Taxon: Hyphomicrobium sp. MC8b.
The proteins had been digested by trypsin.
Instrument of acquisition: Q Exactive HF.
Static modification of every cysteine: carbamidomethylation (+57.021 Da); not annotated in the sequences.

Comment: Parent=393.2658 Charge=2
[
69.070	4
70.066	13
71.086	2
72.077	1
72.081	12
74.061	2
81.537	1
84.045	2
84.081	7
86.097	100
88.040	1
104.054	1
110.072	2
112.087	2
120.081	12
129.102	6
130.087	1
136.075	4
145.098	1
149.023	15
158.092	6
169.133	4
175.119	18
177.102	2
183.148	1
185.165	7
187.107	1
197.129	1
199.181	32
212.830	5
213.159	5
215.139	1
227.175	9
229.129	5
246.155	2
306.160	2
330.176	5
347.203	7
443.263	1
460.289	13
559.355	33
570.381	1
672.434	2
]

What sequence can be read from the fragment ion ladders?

The precursor sits at m/z 393.2658 with charge 2+, so the neutral mass is 784.517 Da.

y ions, from the C-terminus, starting at water plus a proton (19.018):
y1 175.119: +156.101 = R
y2 246.155: +71.036 = A
y3 347.203: +101.048 = T
y4 460.289: +113.086 = L/I
y5 559.355: +99.066 = V
y6 672.434: +113.079 = L/I
From the last y ion to the intact peptide (MH+): 113.09 = L/I

This spectrum was matched to IIVLTAR, which has a computed mass of 784.517 Da. The mass differences alone cannot distinguish L from I.

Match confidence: 99%
Peak assignments: 175.119 is y1; 246.155 is y2; 347.203 is y3; 460.289 is y4; 559.355 is y5; 672.434 is y6; 227.175 is b2; 158.092 is y1-NH3; 229.129 is y2-NH3; 330.176 is y3-NH3; 443.263 is y4-NH3; 199.181 is a2; 185.165 is internal IV-CO; 197.129 is internal LT-H2O; 213.159 is internal IV; 215.139 is internal LT; 72.081 is imm(V); 74.061 is imm(T); 86.097 is imm(L/I); 112.087 is imm(R-NH3)